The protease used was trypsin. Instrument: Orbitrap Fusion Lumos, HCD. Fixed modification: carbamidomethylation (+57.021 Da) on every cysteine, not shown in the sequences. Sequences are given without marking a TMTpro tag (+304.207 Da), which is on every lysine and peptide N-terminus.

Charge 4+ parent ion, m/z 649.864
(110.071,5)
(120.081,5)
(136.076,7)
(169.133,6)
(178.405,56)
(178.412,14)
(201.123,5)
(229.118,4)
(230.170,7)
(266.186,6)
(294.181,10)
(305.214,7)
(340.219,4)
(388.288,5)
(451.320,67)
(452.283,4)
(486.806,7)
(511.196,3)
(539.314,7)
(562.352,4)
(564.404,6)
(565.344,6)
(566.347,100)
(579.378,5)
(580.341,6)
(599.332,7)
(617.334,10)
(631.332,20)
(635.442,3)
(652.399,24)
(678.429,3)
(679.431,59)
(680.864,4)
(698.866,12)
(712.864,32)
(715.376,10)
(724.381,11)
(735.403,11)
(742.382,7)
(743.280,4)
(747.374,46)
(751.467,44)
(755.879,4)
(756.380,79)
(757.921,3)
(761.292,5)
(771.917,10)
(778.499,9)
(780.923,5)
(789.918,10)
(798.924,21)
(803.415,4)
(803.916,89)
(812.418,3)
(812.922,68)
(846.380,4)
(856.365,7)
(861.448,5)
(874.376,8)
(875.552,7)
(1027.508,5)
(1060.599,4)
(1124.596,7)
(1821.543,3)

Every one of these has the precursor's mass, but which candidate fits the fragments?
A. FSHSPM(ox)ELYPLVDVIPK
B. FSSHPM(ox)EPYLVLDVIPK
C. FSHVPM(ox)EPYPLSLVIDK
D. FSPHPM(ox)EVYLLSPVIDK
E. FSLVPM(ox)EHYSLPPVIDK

(E)

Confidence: near certain, 99%
Annotation: 566.347: y2, 803.916: b11-H2O^2, 756.380: b10^2, 812.922: b11^2, 451.320: y1, 679.431: y3, 747.374: b10-H2O^2, 751.467: b4, 712.864: b9^2, 652.399: b3, 631.332: b8^2, 294.181: internal PPV, 778.499: y4, 875.552: y5, 539.314: b2, 486.806: y6^2, 1124.596: b7, 136.076: Imm-Y, 305.214: tag ion, 110.071: Imm-H, 761.292: internal PM(ox)EHYS, 861.448: b12^2, 120.081: Imm-F, 201.123: internal SL, 229.118: internal ID, 1060.599: b7-CH4SO, 452.283: b1, 340.219: y3^2, 511.196: internal PM(ox)EH